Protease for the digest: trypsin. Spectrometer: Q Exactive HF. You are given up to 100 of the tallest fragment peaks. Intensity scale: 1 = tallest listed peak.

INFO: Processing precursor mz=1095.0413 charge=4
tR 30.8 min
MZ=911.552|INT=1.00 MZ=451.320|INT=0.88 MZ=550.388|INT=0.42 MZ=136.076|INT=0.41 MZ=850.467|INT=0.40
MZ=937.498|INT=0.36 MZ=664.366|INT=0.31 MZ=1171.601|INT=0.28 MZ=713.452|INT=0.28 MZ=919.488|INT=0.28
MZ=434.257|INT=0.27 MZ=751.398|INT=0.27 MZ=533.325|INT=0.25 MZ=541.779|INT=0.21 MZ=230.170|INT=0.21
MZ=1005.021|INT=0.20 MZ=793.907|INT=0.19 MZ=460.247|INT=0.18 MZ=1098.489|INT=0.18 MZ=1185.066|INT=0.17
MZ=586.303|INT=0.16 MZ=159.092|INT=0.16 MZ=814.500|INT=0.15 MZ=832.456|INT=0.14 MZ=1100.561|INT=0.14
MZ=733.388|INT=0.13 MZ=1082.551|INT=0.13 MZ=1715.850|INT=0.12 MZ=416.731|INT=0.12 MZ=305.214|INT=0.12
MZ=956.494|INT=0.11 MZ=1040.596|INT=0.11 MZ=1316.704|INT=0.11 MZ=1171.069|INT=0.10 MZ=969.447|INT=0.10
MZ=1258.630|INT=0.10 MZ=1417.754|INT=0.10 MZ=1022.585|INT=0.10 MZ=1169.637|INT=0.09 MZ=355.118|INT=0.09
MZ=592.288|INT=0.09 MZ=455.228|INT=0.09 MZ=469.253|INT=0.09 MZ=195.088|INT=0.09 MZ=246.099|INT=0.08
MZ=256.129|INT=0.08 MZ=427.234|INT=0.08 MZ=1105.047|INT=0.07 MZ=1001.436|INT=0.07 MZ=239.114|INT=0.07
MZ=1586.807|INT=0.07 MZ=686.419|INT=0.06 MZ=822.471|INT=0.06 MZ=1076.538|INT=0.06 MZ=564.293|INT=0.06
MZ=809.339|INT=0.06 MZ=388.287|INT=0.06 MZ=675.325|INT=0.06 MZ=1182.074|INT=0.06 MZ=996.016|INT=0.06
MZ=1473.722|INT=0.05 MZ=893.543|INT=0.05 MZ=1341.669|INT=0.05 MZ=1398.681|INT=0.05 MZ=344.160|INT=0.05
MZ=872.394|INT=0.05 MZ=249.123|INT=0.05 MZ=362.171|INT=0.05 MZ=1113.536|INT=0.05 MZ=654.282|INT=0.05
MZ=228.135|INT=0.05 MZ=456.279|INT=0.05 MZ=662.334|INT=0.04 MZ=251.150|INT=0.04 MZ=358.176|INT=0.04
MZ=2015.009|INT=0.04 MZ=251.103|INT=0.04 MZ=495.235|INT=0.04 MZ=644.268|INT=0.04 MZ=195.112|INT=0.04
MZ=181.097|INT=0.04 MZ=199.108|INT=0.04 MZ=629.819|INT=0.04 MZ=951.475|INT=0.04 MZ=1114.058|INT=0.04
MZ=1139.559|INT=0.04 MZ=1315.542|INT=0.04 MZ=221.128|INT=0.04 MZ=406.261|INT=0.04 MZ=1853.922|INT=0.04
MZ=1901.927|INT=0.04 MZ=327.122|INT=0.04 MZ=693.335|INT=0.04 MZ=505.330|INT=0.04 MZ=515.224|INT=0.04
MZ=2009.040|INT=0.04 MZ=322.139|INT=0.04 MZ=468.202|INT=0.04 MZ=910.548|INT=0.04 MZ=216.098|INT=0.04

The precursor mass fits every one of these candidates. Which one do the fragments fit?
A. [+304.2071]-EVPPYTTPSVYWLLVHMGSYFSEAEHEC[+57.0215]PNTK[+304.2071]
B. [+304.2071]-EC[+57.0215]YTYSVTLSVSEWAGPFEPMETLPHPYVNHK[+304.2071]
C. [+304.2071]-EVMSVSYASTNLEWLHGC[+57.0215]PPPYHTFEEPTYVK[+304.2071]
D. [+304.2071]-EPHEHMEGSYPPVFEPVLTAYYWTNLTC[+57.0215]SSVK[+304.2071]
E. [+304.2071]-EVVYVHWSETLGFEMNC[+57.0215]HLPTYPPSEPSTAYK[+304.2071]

Option: C; peptide: [+304.2071]-EVMSVSYASTNLEWLHGC[+57.0215]PPPYHTFEEPTYVK[+304.2071].

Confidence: 99%
Annotation: 136.076: immonium Y, 159.092: immonium W, 181.097: int. PT-H2O, 195.088: int. HG, 195.112: int. PP, 199.108: int. PT, 216.098: int. TN, 221.128: int. TF-CO, 228.135: int. NL, 239.114: int. HT, 249.123: int. TF, 251.103: int. SY, 251.150: int. LH, 305.214: tag ion, 322.139: int. SYA, 344.160: int. PTY-H2O, 355.118: int. HGC[+57.0215], 358.176: int. PPY, 362.171: int. PTY, 406.261: a(1), 434.257: b(1), 451.320: y(1), 455.228: int. PPPY, 456.279: y(5) 2+, 468.202: int. LHGC[+57.0215], 495.235: int. PPYH, 505.330: a(2), 515.224: int. HTFE, 533.325: b(2), 550.388: y(2), 592.288: int. PPPYH, 664.366: b(3), 693.335: int. PPPYHT, 713.452: y(3), 733.388: b(4)-H2O, 751.398: b(4), 814.500: y(4), 822.471: a(5), 832.456: b(5)-H2O, 850.467: b(5), 893.543: y(5)-H2O, 911.552: y(5), 919.488: b(6)-H2O, 937.498: b(6), 956.494: y(13) 2+, 996.016: y(14)-H2O 2+, 1005.021: y(14) 2+, 1022.585: y(6)-H2O, 1040.596: y(6), 1076.538: b(16) 2+, 1082.551: b(7)-H2O, 1100.561: b(7), 1105.047: b(17) 2+, 1169.637: y(7), 1171.601: b(8), 1182.074: y(17) 2+, 1185.066: b(18) 2+, 1258.630: b(9), 1316.704: y(8), 1341.669: b(10)-H2O, 1417.754: y(9), 1473.722: b(11), 1586.807: b(12), 1715.850: b(13), 1901.927: b(14), 2009.040: y(14), 2015.009: b(15)